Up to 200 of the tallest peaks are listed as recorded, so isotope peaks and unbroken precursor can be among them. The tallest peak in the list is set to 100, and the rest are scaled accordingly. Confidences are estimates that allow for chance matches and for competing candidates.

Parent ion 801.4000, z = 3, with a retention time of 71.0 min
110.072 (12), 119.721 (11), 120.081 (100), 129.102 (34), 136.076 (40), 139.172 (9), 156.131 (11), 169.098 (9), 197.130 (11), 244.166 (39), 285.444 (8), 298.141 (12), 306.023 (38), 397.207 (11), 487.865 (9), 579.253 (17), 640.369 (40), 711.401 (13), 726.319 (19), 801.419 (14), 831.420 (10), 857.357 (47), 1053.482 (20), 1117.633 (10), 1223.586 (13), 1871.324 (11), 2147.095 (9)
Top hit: (ac)-LNDGHFMPVLGFGTYAPAEVPK
Reliability: about even
Peaks accounted for:
imm. F: 120.081
b7: 857.357
imm. Y: 136.076
y6: 640.369
y2: 244.166
y1-H2O: 129.102
b9: 1053.482
b6: 726.319
b5: 579.253
y7: 711.401
b11: 1223.586
imm. H: 110.072
internal PAE: 298.141
internal PV: 197.130
internal PAEV: 397.207
internal AP: 169.098

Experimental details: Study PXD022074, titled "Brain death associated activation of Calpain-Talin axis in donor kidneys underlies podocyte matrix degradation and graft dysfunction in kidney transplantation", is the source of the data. Species sampled: Homo sapiens. Protease: trypsin. Analysis was carried out on Q Exactive HF.